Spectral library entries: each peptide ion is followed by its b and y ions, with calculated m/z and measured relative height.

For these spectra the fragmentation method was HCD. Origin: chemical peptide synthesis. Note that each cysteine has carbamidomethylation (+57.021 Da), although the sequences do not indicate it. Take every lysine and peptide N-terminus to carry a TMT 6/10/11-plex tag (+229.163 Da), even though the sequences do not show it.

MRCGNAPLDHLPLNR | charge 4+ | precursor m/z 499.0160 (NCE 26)
#1 250.153 | 60 y4 2+
#2 306.695 | 10 y5 2+
#3 375.224 | 20 y6 2+
#4 402.246 | 10 y3
#5 460.226 | 30 b6 2+
#6 461.227 | 370 b10 3+
#7 492.917 | 10 y13 3+
#8 498.922 | 140 b11 3+
#9 499.299 | 999 y4
#10 565.294 | 30 b8 2+
#11 612.383 | 70 y5
#12 622.807 | 699 b9 2+
#13 677.342 | 20 b3
#14 691.337 | 320 b10 2+
#15 747.879 | 30 b11 2+

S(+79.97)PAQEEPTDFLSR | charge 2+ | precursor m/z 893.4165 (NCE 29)
#1 175.119 | 130 y1
#2 262.151 | 50 y2
#3 375.235 | 40 y3
#4 397.169 | 999 b1
#5 522.303 | 659 y4
#6 565.258 | 100 b3
#7 637.330 | 30 y5
#8 693.317 | 100 b4
#9 695.336 | 30 y12 2+
#10 822.360 | 110 b5
#11 835.431 | 669 y7
#12 951.402 | 160 b6
#13 964.473 | 150 y8
#14 1093.516 | 120 y9
#15 1221.575 | 70 y10
#16 1264.530 | 100 b9
#17 1292.612 | 40 y11
#18 1389.664 | 669 y12

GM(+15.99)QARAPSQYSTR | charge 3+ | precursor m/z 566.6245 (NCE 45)
#1 175.119 | 829 y1
#2 276.167 | 120 y2
#3 287.192 | 170 b1
#4 395.216 | 30 b5 2+
#5 419.706 | 100 y7 2+
#6 430.734 | 20 b6 2+
#7 434.227 | 90 b2
#8 455.225 | 20 y8 2+
#9 522.777 | 40 b8 2+
#10 526.262 | 220 y4
#11 533.275 | 50 y9 2+
#12 562.286 | 100 b3
#13 568.794 | 170 y10 2+
#14 586.806 | 40 b9 2+
#15 632.823 | 200 y11 2+
#16 633.323 | 160 b4
#17 654.321 | 210 y5
#18 741.353 | 460 y6
#19 838.405 | 999 y7
#20 909.442 | 529 y8

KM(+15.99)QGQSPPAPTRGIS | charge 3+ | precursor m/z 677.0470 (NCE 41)
#1 106.050 | 20 y1
#2 267.156 | 40 y5 2+
#3 294.218 | 210 b1 2+
#4 315.682 | 100 y6 2+
#5 367.735 | 50 b2 2+
#6 399.727 | 70 y8 2+
#7 431.765 | 50 b3 2+
#8 432.257 | 100 y4
#9 448.253 | 330 y9 2+
#10 460.275 | 100 b4 2+
#11 524.305 | 270 b5 2+
#12 533.304 | 50 y5
#13 567.821 | 220 b6 2+
#14 587.428 | 200 b1
#15 616.347 | 30 b7 2+
#16 630.357 | 619 y6
#17 700.392 | 80 b9 2+
#18 701.394 | 270 y7
#19 798.447 | 999 y8
#20 799.442 | 639 b11 2+
#21 877.493 | 90 b12 2+
#22 895.500 | 959 y9
#23 906.004 | 320 b13 2+
#24 982.532 | 250 y10
#25 1110.590 | 40 y11
#26 1167.612 | 110 y12
#27 1295.670 | 50 y13

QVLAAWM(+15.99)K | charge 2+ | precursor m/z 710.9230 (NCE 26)
#1 358.229 | 969 b1
#2 376.276 | 579 y1
#3 457.297 | 999 b2
#4 523.311 | 220 y2
#5 570.381 | 869 b3
#6 641.418 | 889 b4
#7 709.390 | 629 y3
#8 712.456 | 949 b5
#9 780.428 | 679 y4
#10 851.465 | 699 y5
#11 898.535 | 450 b6
#12 964.549 | 789 y6
#13 1045.570 | 220 b7
#14 1063.617 | 919 y7